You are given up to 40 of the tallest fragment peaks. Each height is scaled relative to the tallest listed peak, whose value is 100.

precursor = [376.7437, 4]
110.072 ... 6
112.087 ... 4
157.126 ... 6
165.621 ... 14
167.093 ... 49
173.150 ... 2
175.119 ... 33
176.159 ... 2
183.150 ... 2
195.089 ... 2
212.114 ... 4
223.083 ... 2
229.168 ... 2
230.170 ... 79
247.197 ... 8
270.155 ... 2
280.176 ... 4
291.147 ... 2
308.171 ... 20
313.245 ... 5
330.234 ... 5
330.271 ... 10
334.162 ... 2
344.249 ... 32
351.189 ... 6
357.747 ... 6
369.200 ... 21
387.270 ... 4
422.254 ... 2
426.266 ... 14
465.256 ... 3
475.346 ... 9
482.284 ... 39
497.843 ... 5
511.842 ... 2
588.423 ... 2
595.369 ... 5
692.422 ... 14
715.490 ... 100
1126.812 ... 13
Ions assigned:
175.119 y1
369.200 y2
482.284 y3
595.369 y4
692.422 y5
715.490 b2
511.842 b5^2
351.189 y2-H2O
465.256 y3-NH3
330.234 a1
280.176 int. IH(+57.02)-CO
308.171 int. IH(+57.02)
110.072 imm(H)
112.087 imm(R-NH3)
230.170 intact tag
Best candidate: (+229.16)-QK(+229.16)PPIIH(+57.02)R 0.90
Modified residues: a TMT 6/10/11-plex tag on the N-terminus, a TMT 6/10/11-plex tag on K2 and carbamidomethylation on H7 | Elemental formula: C63[13C]8H120N18[15N]2O15 | Precursor error: +0.4 ppm | Bonds covered: 6 of 7 | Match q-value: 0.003 | Source protein: Cyclin-G-associated kinase (GAK, O14976) | Location: 165-172 | Precursor neutral mass: 1502.946 Da | Residues whose order the peaks leave open: Q1-K2

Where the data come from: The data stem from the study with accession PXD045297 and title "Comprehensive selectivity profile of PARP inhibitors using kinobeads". Species: Homo sapiens. The sample: material: lysate mix of HEK293, K-562, HepG2 cells and placenta; method: kinobeads pull-down, TMT labelled. The proteins underwent trypsin digestion.